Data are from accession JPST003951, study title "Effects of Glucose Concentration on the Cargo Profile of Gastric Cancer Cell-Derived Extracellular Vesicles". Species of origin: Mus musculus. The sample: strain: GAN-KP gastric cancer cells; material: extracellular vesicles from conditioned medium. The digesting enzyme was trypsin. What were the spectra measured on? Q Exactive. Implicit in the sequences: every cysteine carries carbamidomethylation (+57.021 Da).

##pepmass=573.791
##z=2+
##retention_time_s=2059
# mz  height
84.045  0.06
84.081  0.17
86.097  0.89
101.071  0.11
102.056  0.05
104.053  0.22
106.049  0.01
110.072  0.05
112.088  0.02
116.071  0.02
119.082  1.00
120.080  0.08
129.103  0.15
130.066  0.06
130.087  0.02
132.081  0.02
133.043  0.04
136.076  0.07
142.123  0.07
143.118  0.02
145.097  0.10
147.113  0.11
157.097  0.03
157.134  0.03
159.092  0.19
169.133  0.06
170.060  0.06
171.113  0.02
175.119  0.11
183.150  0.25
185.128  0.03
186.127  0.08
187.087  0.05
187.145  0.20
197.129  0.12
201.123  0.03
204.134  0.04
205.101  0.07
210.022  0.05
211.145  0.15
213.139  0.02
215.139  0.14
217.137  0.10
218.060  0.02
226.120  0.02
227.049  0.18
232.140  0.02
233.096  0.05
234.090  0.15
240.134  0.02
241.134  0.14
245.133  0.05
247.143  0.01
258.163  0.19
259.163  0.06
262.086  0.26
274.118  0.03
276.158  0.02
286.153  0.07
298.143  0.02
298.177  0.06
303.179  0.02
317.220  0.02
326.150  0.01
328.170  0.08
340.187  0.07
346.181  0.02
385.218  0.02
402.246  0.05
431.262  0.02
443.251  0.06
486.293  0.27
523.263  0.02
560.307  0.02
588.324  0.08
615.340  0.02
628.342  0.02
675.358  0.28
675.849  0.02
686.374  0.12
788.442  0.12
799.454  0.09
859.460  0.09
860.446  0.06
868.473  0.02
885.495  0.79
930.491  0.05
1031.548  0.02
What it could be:
1) TCPLSWVQR	99%
Modifications: only the fixed ones
Share of listed intensity explained: 38%
Bond coverage: 8 of 8
Precursor neutral mass: 1145.567 Da
Stretches of unproven order: none
Peaks accounted for: 175.119 -> y1; 303.179 -> y2; 402.246 -> y3; 588.324 -> y4; 675.358 -> y5; 788.442 -> y6; 885.495 -> y7; 443.251 -> y7(2+); 523.263 -> y8(2+); 262.086 -> b2; 286.153 -> y2-NH3; 385.218 -> y3-NH3; 868.473 -> y7-NH3; 234.090 -> a2; 298.177 -> PLS internal; 84.045 -> imm Q-NH3; 86.097 -> imm L/I; 101.071 -> imm Q; 112.088 -> imm R-NH3; 133.043 -> imm C(cam); 159.092 -> imm W